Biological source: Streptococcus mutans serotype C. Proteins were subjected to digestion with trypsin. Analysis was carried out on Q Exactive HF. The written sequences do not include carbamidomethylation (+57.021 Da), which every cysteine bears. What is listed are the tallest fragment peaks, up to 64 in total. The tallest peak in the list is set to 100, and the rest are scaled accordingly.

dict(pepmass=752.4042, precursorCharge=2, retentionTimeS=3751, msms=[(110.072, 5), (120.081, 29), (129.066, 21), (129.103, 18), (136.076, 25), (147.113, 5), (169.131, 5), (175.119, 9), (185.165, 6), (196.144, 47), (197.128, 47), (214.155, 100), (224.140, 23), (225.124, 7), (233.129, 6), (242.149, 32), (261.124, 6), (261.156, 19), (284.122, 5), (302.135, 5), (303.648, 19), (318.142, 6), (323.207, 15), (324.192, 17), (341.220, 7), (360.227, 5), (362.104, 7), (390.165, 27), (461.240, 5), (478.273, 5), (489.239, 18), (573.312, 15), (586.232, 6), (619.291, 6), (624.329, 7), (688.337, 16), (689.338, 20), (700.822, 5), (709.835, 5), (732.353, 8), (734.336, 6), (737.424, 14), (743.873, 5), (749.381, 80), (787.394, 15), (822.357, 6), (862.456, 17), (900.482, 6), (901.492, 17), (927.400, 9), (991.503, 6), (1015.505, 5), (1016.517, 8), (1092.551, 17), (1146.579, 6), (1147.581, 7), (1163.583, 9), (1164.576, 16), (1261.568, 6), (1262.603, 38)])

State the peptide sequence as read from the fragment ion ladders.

The precursor, m/z 752.4042 with charge state 2+, has neutral mass 1502.794 Da.

Beginning at water plus a proton (19.018), read the y ions from the C-terminus:
y1 147.113: +128.095 = K
y2 261.156: +114.043 = N
y3 360.227: +99.071 = V
y? 749.381: +389.154 = a gap (residues unknown)
y? 862.456: +113.075 = L/I
y? 991.503: +129.047 = E
y? 1092.551: +101.048 = T
y? 1163.583: +71.032 = A
Subtracting the last y ion from MH+: 340.22 = a gap (residues unknown)

b series read N-terminus first; origin at a proton (1.007):
b2 242.149: +241.142 = tentatively L/I + Q, order unknown
b3 341.220: +99.071 = V

The steps fix (241.142 Da)VATEL(389.154 Da)VNK, where a mass stands for residues that they leave open. L stands for leucine or isoleucine, which have the same mass.

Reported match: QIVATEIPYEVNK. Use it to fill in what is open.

- QI: calculated 241.143, observed 241.142
- PYE: calculated 389.159, observed 389.154
The whole peptide comes to 1502.798 Da, against 1502.794 measured.

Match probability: 99%
Marked peaks: y1-H2O (129.103) | imm. Y (136.076) | y1 (147.113) | a2 (214.155) | b2-H2O (224.140) | b2-NH3 (225.124) | PY-CO internal (233.129) | b2 (242.149) | PY internal (261.124) | y2 (261.156) | ATE-H2O internal (284.122) | ATE internal (302.135) | b3-H2O (323.207) | b3-NH3 (324.192) | b3 (341.220) | y3 (360.227) | PYE internal (390.165) | b6-H2O (624.329) | y6-NH3 (732.353) | b7-H2O (737.424) | y6 (749.381) | y7 (862.456) | y8 (991.503) | y9 (1092.551) | y10-NH3 (1146.579) | y10-NH3 13C (1147.581) | y10 (1163.583)